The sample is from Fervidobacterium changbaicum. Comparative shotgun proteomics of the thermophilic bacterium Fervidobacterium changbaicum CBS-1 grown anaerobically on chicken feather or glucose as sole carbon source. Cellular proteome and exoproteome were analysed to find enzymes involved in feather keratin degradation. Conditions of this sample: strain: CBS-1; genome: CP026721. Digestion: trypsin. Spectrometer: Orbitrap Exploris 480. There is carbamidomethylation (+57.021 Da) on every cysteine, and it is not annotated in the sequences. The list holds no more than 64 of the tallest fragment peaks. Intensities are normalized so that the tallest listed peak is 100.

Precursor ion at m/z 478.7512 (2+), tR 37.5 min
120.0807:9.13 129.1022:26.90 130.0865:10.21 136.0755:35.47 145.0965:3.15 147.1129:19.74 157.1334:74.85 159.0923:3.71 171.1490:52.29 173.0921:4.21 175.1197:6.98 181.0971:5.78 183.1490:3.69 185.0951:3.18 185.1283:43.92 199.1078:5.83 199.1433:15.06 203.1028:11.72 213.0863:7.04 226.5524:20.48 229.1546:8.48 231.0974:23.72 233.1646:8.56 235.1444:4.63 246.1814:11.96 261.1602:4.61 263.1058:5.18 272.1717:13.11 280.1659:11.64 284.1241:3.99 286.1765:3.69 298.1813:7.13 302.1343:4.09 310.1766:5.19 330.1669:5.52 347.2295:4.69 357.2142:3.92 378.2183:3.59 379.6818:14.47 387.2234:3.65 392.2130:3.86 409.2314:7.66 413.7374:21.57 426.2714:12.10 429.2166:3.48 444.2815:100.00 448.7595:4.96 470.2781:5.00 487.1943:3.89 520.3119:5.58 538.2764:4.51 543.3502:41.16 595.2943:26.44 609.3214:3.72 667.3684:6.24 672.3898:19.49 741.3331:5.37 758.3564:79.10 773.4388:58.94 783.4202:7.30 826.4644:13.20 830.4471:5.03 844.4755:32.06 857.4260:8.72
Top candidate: VVYGEHPR
Probability correct: 99%
Modifications: none | Chemical formula: C43H65N13O12 | Bond coverage: 7 of 7 | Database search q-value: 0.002 | From protein: [FeFe] hydrogenase H-cluster radical SAM maturase HydG (CBS1_09590, A0ABX5QU18) | Residues: 139-146 | Specificity: one end was not made by the enzyme | Residues the ladder does not order: none
Peak annotations: 136.0755 Imm-Y, 171.1490 a_2, 175.1197 y_1, 199.1433 b_2, 272.1717 y_2, 379.6818 y_6^2, 409.2314 y_3, 429.2166 y_7^2, 487.1943 internal-YGEH, 538.2764 y_4, 595.2943 y_5, 741.3331 y_6-NH3, 758.3564 y_6, 857.4260 y_7